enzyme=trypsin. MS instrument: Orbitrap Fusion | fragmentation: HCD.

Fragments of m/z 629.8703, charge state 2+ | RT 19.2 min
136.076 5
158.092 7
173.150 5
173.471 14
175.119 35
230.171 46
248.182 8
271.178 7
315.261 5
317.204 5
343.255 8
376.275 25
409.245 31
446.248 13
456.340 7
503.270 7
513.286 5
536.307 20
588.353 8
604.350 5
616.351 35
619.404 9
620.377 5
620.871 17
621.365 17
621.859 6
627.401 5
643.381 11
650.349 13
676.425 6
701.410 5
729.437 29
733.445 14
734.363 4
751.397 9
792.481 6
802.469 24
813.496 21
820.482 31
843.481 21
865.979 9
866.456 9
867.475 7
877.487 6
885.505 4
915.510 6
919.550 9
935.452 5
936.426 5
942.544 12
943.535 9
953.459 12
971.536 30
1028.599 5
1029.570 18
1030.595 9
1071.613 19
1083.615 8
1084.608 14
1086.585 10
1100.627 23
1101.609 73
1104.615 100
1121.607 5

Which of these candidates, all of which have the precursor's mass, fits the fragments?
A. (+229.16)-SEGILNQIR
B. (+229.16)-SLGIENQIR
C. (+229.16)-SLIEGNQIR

A, that is, (+229.16)-SEGILNQIR.

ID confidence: very strong
Labelled peaks: {"158.09": "y1-NH3+", "175.12": "y1+", "230.17": "intact tag", "271.18": "y2-NH3+", "317.20": "b1+", "446.25": "b2+", "503.27": "b3+", "513.29": "y4-NH3+", "588.35": "a4+", "616.35": "b4+", "620.87": "precursor-H2O++", "621.37": "precursor-NH3++", "643.38": "y5+", "729.44": "b5+", "813.50": "y7+", "843.48": "b6+", "942.54": "y8+", "971.54": "b7+", "1084.61": "b8+"}